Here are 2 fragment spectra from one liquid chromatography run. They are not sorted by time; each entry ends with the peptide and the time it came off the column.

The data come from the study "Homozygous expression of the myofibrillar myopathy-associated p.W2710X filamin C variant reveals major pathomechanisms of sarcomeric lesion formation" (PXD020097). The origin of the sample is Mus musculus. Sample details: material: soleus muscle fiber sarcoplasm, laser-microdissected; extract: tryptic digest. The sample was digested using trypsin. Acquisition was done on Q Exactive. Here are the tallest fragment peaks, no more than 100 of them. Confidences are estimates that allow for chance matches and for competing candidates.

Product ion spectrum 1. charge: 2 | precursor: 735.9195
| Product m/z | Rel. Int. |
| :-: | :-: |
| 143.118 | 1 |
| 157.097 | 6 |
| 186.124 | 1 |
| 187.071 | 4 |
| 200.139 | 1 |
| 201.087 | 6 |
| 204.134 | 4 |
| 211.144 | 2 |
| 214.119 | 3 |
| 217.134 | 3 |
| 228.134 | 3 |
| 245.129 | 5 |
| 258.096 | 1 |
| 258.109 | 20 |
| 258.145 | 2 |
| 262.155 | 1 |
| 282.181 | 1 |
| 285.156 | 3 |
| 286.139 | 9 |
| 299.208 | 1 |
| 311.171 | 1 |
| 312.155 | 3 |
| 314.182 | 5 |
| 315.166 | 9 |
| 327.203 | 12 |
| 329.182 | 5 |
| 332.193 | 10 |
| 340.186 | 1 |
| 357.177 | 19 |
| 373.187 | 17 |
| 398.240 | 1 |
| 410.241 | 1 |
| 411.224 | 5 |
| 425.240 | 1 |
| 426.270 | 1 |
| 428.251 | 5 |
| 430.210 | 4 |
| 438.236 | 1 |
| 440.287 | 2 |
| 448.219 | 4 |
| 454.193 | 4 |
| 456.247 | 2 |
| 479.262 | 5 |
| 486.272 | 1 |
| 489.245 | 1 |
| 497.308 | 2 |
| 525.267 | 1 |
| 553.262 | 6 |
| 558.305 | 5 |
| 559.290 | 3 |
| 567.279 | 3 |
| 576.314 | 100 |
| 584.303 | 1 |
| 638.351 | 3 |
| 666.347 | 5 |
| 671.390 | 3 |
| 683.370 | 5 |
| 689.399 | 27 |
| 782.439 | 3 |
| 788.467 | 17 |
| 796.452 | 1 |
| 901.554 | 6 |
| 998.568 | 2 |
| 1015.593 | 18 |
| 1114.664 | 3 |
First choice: VGEAVNLVIPFQGK, 99%
Peak identities:
157.097	b2
186.124	y2-H2O
187.071	int. GE
200.139	int. NL-CO
201.087	int. EA
204.134	y2
211.144	int. IP
214.119	int. VN
217.134	int. PF-CO
228.134	int. NL
245.129	int. PF
258.109	int. GEA
258.145	a3
285.156	int. AVN
286.139	b3
314.182	y3-H2O
315.166	y3-NH3
327.203	int. VNL
329.182	a4
332.193	y3
357.177	b4
373.187	int. PFQ
398.240	int. AVNL
426.270	int. VNLV
428.251	a5
430.210	int. PFQG
438.236	b5-H2O
440.287	int. NLVI
456.247	b5
479.262	y4
486.272	int. IPFQ
553.262	b6-NH3
559.290	y5-NH3
576.314	y5
666.347	b7-NH3
683.370	b7
689.399	y6
782.439	b8
788.467	y7
901.554	y8
998.568	y9-NH3
1015.593	y9
1114.664	y10
Retention time: 78.5 min

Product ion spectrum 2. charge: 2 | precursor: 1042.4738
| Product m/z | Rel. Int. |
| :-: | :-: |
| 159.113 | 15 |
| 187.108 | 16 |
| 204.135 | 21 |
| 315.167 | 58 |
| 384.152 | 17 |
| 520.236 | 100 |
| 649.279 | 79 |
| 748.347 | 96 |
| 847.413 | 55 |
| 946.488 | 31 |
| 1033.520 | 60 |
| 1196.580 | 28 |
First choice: SVQASDEGNYSVVVENSDGK, 99%
Peak identities:
159.113	a2
187.108	b2
204.135	y2
315.167	b3
520.236	y5
649.279	y6
748.347	y7
847.413	y8
946.488	y9
1033.520	y10
1196.580	y11
Retention time: 47.4 min